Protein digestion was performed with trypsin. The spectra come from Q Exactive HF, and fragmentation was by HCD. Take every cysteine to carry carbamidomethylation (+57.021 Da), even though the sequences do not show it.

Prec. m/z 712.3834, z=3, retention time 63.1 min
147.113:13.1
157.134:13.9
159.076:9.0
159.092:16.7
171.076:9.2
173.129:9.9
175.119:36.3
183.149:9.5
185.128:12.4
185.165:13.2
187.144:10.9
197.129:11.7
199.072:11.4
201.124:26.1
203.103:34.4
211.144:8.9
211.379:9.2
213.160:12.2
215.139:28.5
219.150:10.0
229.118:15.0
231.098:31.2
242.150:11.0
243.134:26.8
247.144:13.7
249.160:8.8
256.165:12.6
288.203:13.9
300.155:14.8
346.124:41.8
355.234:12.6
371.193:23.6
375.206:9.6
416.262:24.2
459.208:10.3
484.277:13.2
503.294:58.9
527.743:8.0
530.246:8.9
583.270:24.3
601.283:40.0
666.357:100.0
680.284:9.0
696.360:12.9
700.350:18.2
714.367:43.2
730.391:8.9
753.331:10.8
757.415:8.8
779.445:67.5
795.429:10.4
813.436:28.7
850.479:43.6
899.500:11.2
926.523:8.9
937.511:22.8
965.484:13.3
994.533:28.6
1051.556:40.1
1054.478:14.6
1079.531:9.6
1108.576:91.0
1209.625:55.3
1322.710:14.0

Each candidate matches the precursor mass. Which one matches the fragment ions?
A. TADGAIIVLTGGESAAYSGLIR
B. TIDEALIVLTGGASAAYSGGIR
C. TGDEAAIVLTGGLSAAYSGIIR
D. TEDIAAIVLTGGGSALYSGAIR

Selected: D, TEDIAAIVLTGGGSALYSGAIR. Matched b and y ions per candidate: 5 for A, 5 for B, 6 for C and 21 for D.

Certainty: 99%
Peak annotations:
- int(IA-CO), 157.134
- int(TG), 159.076
- y1, 175.119
- int(IA), 185.128
- int(IV-CO), 185.165
- int(LT-CO), 187.144
- int(LT-H2O), 197.129
- int(DI-CO), 201.124
- a2, 203.103
- int(IV), 213.160
- int(LT), 215.139
- int(DI), 229.118
- b2, 231.098
- int(GAI), 242.150
- int(IAA), 256.165
- y2, 288.203
- int(DIA), 300.155
- b3, 346.124
- int(AAIV), 355.234
- int(DIAA), 371.193
- y4, 416.262
- b4, 459.208
- y5, 503.294
- b5, 530.246
- b6-H2O, 583.270
- b6, 601.283
- y6, 666.357
- b7-H2O, 696.360
- b7, 714.367
- y7, 779.445
- b8-H2O, 795.429
- b8, 813.436
- y8, 850.479
- b9, 926.523
- y9, 937.511
- y10, 994.533
- y11, 1051.556
- y12, 1108.576
- y13, 1209.625
- y14, 1322.710